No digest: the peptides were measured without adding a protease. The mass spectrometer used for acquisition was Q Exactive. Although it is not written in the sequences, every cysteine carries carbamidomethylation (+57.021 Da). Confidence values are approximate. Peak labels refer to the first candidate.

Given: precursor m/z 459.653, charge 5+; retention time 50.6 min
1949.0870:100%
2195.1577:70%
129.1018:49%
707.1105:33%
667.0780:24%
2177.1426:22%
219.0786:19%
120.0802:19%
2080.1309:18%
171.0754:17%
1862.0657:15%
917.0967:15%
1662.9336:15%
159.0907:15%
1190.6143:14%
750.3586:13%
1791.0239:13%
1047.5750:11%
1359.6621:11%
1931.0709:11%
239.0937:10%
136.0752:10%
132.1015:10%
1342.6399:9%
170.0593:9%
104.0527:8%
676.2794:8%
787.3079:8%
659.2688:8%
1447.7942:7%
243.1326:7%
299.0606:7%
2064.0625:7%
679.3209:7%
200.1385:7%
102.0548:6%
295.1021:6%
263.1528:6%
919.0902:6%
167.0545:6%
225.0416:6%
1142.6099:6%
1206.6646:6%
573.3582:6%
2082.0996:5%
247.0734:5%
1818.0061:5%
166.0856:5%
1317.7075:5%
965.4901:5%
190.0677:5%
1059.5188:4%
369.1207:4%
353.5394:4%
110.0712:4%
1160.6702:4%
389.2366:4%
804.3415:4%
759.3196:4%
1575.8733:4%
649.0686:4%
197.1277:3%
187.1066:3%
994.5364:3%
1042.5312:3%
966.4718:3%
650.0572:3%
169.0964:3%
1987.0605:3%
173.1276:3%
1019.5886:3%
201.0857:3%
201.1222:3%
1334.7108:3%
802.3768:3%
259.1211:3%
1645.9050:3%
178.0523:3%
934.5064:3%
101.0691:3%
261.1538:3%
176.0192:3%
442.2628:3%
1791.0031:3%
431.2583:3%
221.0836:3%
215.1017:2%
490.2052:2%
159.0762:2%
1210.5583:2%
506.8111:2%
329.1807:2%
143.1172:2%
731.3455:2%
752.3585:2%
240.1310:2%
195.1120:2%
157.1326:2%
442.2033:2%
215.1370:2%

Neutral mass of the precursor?
With 1.00728 as the proton mass, (m/z − 1.00728) × 5 = 2293.229 Da.

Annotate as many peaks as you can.
y1 132.1015; y5 679.3209; y6 750.3586; y8 965.4901; y10 1206.6646; y11 1334.7108; y12 1447.7942; y14 1662.9336; y15 1791.0239; y16 1862.0657; y17 1949.0870; y18 2080.1309; y19 2195.1577; b2 215.1017; y11-NH3 1317.7075; y14-NH3 1645.9050; y17-H2O 1931.0709; y19-H2O 2177.1426; a2 187.1066; immonium Q 101.0691; immonium E 102.0548; immonium M 104.0527

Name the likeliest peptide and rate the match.
VDMSAKSKIQKLSKAMREML
Certainty: 0.99

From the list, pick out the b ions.
b2.

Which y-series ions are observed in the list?
y1, y5, y6, y8, y10, y11, y12, y14, y15, y16, y17, y18 and y19.

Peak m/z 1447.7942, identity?
m/z 1447.7942 is assigned as y12, that is, the last 12 residues (IQKLSKAMREML), charge 1+.